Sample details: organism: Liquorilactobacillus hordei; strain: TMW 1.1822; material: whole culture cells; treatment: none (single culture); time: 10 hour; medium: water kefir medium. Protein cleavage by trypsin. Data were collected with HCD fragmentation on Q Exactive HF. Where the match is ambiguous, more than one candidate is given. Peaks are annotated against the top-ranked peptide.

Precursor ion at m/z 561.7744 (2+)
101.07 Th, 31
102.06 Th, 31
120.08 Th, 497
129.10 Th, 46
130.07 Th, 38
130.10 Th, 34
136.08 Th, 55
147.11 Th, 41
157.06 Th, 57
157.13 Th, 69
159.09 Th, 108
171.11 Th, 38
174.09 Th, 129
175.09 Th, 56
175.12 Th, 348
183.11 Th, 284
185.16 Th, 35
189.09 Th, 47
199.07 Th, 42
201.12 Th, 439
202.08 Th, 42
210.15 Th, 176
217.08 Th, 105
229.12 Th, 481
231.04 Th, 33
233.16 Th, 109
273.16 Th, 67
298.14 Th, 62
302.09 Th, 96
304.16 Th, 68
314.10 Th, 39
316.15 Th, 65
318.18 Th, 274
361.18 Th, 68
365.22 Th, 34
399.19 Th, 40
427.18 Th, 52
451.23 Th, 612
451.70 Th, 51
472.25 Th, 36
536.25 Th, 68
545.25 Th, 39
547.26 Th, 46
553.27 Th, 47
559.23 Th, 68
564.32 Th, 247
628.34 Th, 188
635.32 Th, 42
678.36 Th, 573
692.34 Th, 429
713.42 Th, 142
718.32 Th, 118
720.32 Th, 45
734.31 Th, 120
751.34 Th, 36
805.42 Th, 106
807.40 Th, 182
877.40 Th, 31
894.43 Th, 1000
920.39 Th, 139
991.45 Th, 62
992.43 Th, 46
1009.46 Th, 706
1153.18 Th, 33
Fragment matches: 175.12 [y1]; 304.16 [y2]; 451.23 [y3]; 564.32 [y4]; 678.36 [y5]; 807.40 [y6]; 894.43 [y7]; 1009.46 [y8]; 229.12 [b2]; 316.15 [b3]; 991.45 [y8-H2O]; 992.43 [y8-NH3]; 298.14 [b3-H2O]; 427.18 [b4-H2O]; 201.12 [a2]; 189.09 [int. SE-CO]; 199.07 [int. SE-H2O]; 217.08 [int. SE]; 102.06 [imm. E]; 120.08 [imm. F]
Top hit: LDSENIFER (99%)
Mods: none | Elemental formula: C48H75N13O18 | Mass error: -0.9 ppm | Bond coverage: 8 of 8 | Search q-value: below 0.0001 | Source protein: Pyruvate carboxylase (BSQ49_07335, A0A3Q8CDK1)